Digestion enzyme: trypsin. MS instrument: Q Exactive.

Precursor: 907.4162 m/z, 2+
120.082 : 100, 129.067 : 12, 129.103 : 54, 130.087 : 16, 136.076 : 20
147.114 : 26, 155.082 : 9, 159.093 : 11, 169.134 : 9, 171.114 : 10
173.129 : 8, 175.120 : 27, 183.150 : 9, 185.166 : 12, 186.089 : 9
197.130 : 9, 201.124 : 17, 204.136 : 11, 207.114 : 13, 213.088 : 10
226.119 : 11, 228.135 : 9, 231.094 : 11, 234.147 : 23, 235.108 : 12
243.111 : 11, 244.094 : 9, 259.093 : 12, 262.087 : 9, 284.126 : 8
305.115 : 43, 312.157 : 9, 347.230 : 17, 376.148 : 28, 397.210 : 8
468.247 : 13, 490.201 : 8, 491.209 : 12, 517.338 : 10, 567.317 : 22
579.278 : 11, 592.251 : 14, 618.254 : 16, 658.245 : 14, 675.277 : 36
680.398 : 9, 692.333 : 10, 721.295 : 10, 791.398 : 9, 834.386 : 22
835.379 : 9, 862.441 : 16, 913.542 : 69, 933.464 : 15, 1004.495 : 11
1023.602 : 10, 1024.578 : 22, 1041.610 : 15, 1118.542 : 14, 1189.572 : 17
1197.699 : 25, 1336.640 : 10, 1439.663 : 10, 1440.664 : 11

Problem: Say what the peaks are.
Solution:
m/z 175.120: y1
m/z 592.251: y5
m/z 721.295: y6
m/z 834.386: y7
m/z 933.464: y8
m/z 1004.495: y9
m/z 1118.542: y10
m/z 1189.572: y11
m/z 1336.640: y12
m/z 235.108: b2
m/z 207.114: a2
m/z 120.082: imm F

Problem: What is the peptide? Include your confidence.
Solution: SFDQFANAVLEGAC[Carbamidomethyl]ER, confident